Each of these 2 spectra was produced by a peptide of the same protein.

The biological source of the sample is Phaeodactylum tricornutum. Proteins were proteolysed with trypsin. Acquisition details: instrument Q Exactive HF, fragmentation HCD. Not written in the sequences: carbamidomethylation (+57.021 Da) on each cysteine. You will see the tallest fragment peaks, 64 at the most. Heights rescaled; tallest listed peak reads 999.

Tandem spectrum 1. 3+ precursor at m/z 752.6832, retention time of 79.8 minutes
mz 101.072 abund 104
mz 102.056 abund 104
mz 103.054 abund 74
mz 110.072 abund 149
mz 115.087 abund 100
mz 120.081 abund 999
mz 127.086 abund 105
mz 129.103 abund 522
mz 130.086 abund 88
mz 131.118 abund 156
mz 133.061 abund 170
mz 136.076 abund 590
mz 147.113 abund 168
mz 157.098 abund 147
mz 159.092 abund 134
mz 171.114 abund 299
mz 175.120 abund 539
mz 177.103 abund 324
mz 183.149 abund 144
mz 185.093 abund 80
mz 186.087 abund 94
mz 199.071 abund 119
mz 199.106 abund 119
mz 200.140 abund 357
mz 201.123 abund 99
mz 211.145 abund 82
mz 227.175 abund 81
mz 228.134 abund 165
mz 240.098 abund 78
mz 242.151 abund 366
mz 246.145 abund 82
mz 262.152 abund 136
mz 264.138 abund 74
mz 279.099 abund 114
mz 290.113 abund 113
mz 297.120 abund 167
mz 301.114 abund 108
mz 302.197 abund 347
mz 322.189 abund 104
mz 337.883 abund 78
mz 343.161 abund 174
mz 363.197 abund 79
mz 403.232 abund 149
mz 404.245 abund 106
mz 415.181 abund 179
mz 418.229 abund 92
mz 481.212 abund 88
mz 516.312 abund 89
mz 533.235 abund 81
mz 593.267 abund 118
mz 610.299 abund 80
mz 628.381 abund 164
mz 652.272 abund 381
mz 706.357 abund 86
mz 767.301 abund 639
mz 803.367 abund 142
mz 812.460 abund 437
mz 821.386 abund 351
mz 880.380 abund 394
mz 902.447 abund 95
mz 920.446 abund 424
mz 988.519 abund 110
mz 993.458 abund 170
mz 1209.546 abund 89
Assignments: 175.120 y1+; 262.152 y2+; 363.197 y3+; 652.272 y5+; 767.301 y6+; 880.380 y7+; 993.458 y8+; 1209.546 y10+; 242.151 b2+; 415.181 PTTD internal; 101.072 imm. Q; 102.056 imm. E; 136.076 imm. Y
Plausible peptides:
1) LQYDTDLPTTDLLDCETSR (99%)

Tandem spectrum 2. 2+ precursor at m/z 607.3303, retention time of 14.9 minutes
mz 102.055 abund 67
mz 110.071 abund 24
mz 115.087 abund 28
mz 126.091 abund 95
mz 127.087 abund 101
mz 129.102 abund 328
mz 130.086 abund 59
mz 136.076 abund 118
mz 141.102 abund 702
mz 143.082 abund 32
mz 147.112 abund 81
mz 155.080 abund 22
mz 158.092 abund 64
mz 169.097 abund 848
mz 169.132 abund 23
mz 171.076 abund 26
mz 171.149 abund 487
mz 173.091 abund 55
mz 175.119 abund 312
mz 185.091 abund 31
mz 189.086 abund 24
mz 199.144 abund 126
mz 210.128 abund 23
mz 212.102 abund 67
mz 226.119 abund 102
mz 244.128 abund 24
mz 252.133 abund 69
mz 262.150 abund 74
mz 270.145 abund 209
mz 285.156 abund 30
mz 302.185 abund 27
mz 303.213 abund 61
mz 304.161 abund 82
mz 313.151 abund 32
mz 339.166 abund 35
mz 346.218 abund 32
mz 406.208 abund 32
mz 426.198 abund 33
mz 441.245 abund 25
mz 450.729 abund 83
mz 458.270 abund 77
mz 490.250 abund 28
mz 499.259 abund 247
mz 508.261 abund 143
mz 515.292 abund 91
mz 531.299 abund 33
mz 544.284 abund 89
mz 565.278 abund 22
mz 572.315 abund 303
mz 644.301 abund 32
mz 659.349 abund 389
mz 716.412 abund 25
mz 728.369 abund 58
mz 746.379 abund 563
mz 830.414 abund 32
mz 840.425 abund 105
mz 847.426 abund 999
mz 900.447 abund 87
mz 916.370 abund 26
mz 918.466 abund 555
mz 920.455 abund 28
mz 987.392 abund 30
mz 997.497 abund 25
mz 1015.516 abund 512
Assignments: 175.119 y1+; 262.150 y2+; 458.270 y4+; 515.292 y5+; 572.315 y6+; 659.349 y7+; 746.379 y8+; 847.426 y9+; 918.466 y10+; 1015.516 y11+; 508.261 y11++; 199.144 b2+; 158.092 y1-NH3+; 441.245 y4-NH3+; 728.369 y8-H2O+; 900.447 y10-H2O+; 450.729 y10-H2O++; 997.497 y11-H2O+; 499.259 y11-H2O++; 171.149 a2+; 127.087 GP-CO internal; 141.102 PA-CO internal; 155.080 GP internal; 169.097 PA internal; 171.076 TS-H2O internal; 173.091 AT internal; 189.086 TS internal; 212.102 GGP internal; 252.133 PAT-H2O internal; 270.145 PAT internal
Plausible peptides:
1) VVPATSSGGPVSR (99%)

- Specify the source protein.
  Pirin N-terminal domain-containing protein (PTTT1_LOCUS19185, A0A8J9S529).

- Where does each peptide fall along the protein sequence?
  VVPATSSGGPVSR (9-21), LQYDTDLPTTDLLDCETSR (143-161).

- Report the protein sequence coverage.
  32 out of 313 residues (10%).